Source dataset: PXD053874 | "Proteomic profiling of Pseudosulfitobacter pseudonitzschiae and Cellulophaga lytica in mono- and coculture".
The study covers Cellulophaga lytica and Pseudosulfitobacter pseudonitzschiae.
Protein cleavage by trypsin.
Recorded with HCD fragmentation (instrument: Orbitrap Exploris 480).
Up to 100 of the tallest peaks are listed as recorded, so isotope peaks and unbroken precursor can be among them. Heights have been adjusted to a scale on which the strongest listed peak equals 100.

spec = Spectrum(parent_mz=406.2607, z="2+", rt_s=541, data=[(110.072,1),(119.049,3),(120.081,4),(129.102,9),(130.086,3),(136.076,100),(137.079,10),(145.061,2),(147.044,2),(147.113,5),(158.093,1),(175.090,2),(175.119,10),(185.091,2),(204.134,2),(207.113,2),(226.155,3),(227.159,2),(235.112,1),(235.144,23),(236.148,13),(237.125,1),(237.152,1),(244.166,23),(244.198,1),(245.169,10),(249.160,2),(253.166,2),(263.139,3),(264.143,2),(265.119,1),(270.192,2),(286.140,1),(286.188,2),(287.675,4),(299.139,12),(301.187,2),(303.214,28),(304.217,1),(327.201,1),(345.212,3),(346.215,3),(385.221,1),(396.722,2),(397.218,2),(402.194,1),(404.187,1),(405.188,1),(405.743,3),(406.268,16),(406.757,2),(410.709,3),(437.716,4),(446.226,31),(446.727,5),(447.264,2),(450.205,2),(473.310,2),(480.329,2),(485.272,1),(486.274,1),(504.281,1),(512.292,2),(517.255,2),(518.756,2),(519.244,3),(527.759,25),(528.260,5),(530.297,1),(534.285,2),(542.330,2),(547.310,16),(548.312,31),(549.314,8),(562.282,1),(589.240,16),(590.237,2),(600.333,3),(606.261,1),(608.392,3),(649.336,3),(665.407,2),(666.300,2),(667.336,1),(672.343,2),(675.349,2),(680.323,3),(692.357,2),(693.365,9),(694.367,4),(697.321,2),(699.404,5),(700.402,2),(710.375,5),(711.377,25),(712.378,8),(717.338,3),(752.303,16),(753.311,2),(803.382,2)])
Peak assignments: 147.11: y(1); 204.13: y(2); 542.33: y(5); 270.19: b(2); 480.33: b(4); 608.39: b(5); 665.41: b(6); 129.10: y(1)-H2O; 130.09: y(1)-NH3; 253.17: b(2)-NH3
Best match: LRPLQGK, probability 90%
Modified residues: none | Chemical formula: C36H66N12O9 | Calculated monoisotopic mass: 810.5076 Da | Precursor mass error: -0.9 ppm | Matched intensity: 5% | Cleavages seen: 4 of 6 | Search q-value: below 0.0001 | Measured neutral mass: 810.507 Da